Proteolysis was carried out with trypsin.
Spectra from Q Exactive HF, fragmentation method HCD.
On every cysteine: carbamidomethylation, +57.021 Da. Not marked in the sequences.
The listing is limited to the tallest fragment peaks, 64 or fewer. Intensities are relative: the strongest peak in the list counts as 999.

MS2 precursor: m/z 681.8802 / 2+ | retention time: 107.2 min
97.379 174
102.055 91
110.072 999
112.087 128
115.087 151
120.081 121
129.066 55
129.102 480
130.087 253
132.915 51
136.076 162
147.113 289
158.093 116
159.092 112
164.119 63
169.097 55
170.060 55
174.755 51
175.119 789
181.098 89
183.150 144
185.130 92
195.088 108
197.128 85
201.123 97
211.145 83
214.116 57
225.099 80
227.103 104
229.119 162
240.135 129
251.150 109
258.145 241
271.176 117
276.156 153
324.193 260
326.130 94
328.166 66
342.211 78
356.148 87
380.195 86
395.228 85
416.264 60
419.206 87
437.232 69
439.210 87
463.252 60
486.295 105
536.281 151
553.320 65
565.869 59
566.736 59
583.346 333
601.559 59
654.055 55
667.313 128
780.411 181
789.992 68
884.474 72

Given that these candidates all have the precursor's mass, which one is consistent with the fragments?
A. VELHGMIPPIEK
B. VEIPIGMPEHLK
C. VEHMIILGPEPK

Answer A: VELHGMIPPIEK. Series b and y, matched ions: 8 for A, 2 for B and 2 for C.

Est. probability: 0.99
Peak assignments: 102.055: imm. E, 110.072: imm. H, 129.102: y1-H2O, 130.087: y1-NH3, 147.113: y1, 183.150: IP-CO internal, 195.088: HG internal, 201.123: a2, 211.145: IP internal, 229.119: b2, 251.150: LH internal, 258.145: y2-H2O, 276.156: y2, 324.193: b3-H2O, 326.130: HGM internal, 380.195: ELH internal, 439.210: LHGM internal, 486.295: y4, 536.281: b5, 583.346: y5, 667.313: b6, 780.411: b7